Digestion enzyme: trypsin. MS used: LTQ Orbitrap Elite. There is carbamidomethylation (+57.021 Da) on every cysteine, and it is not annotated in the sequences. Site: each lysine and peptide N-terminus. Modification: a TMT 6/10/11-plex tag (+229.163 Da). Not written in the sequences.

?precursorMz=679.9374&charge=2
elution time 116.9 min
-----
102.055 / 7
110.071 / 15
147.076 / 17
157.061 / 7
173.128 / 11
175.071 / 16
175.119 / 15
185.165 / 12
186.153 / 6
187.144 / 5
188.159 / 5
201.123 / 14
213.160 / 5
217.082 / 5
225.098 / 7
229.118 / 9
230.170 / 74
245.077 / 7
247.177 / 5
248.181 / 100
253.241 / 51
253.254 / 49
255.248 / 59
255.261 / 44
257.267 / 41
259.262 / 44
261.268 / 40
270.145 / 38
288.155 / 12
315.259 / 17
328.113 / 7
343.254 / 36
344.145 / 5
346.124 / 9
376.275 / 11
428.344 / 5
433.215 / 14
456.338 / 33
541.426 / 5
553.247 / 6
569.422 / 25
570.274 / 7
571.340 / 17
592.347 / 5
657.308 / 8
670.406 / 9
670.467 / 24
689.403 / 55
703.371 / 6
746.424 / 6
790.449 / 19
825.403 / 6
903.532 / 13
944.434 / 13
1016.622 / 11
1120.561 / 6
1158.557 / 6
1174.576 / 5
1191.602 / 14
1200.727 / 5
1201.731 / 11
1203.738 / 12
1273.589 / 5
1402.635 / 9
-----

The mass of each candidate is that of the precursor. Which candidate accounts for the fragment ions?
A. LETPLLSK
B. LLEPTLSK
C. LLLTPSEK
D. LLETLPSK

The answer is C.

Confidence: 99%
Ion assignments: cleaved tag = 230.17, y4 = 689.40, b1 = 343.25, b2 = 456.34, b3 = 569.42, b4 = 670.47, y5 = 790.45, a1 = 315.26, y6 = 903.53, y1 = 376.28, y7 = 1016.62, E immonium = 102.06, a2 = 428.34, y3 = 592.35, a3 = 541.43